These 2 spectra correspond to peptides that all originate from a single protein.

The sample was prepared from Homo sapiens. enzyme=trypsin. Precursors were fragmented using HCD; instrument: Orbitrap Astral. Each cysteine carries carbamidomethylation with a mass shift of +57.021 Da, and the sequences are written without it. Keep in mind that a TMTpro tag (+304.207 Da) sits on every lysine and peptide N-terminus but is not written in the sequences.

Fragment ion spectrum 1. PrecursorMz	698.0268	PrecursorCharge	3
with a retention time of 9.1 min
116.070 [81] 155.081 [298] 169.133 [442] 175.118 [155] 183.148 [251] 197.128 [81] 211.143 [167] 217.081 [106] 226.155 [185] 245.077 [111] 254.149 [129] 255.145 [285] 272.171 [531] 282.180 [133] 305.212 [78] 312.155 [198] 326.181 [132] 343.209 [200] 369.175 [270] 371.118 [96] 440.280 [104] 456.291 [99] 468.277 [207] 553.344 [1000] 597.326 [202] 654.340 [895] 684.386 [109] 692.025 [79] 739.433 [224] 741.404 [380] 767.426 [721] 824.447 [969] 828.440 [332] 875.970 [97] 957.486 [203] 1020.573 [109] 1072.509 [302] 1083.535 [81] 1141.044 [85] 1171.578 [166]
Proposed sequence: YEGIGPVDESGMPIAPR
Conf.: very strong
Peak identities:
y1: 175.118
y2: 272.171
y3: 343.209
y4: 456.291
y5: 553.344
y6: 684.386
y7: 741.404
y8: 828.440
y9: 957.486
y10: 1072.509
y11: 1171.578
b1: 468.277
b2: 597.326
b3: 654.340
b4: 767.426
b5: 824.447
b7: 1020.573
y2-NH3: 255.145
y3-NH3: 326.181
a1: 440.280
a4: 739.433
precursor-H2O+++: 692.025
internal GP: 155.081
internal PV-CO: 169.133
internal PI-CO: 183.148
internal PV: 197.128
internal PI: 211.143
internal ES: 217.081
internal DE: 245.077
internal GPV: 254.149
internal PIA: 282.180
internal PVD: 312.155
internal GPVD: 369.175
cleaved tag: 305.212

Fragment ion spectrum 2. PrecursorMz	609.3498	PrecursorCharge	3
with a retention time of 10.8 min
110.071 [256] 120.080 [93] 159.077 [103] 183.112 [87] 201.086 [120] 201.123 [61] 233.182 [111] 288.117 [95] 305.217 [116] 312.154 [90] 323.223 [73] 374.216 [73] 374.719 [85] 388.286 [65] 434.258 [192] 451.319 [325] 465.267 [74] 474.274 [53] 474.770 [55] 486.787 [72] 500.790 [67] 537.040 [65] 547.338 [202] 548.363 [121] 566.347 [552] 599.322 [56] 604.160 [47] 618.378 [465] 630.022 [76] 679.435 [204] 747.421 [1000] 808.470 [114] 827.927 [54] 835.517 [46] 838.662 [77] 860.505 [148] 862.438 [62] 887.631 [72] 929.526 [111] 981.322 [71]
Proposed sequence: ELAELSAELDK
Conf.: very strong
Peak identities:
y1: 451.319
y2: 566.347
y3: 679.435
y4: 808.470
b1: 434.258
b2: 547.338
b3: 618.378
b4: 747.421
b5: 860.505
y6-H2O++: 474.770
b6-H2O: 929.526
internal SA: 159.077
internal LS-H2O: 183.112
internal AE: 201.086
internal LS: 201.123
internal SAE: 288.117
cleaved tag: 305.217

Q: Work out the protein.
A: Vinexin (SORBS3, O60504).

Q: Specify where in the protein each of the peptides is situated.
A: YEGIGPVDESGMPIAPR (121-137), ELAELSAELDK (278-288).

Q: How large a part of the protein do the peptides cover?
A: Of the 671 residues in the protein, the peptides cover 28, or 4%.